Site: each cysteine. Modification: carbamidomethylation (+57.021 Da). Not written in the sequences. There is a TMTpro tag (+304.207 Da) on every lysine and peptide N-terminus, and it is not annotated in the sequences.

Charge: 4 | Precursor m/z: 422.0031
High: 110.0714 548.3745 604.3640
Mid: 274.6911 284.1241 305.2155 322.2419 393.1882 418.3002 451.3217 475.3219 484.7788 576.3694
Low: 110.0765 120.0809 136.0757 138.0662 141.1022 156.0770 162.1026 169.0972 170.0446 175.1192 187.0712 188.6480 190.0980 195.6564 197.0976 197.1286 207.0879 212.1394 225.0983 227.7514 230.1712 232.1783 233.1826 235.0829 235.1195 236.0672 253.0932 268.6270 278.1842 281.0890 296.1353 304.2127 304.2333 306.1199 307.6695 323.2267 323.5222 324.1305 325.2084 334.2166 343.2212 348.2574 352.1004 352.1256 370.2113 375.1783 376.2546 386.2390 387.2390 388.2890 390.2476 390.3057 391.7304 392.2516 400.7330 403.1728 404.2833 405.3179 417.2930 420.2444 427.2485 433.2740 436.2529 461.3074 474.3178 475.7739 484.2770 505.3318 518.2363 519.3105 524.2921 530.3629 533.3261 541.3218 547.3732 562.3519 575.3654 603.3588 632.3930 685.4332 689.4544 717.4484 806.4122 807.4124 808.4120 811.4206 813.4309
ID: LGELPADHPK
Probability correct: 0.99
Modified residues: only the fixed ones
Molecular formula: C64[13C]14H127N15[15N]4O21
Mass error: +1.7 ppm
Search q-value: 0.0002
Peak annotations: 110.0714 imm H | 141.1022 int. PA-CO | 169.0972 int. PA | 187.0712 int. GE | 225.0983 int. DH-CO | 235.1195 int. HP | 253.0932 int. DH | 274.6911 y2++ | 284.1241 int. PAD | 305.2155 whole tag | 323.5222 y6+++ | 324.1305 int. ADH | 343.2212 y3++ | 390.3057 a1 | 391.7304 y4-H2O++ | 400.7330 y4++ | 418.3002 b1 | 427.2485 y5-H2O++ | 436.2529 y5++ | 451.3217 y1 | 475.3219 b2 | 475.7739 y6-H2O++ | 484.7788 y6++ | 518.2363 int. PADHP | 530.3629 y2-H2O | 541.3218 y7++ | 548.3745 y2 | 576.3694 a3 | 604.3640 b3 | 685.4332 y3 | 689.4544 a4 | 717.4484 b4

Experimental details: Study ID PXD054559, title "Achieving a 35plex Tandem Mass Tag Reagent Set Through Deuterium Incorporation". The sample originates from Homo sapiens. The sample: material: cells. The protein sample was treated with trypsin for digestion. Fragmentation was done with HCD.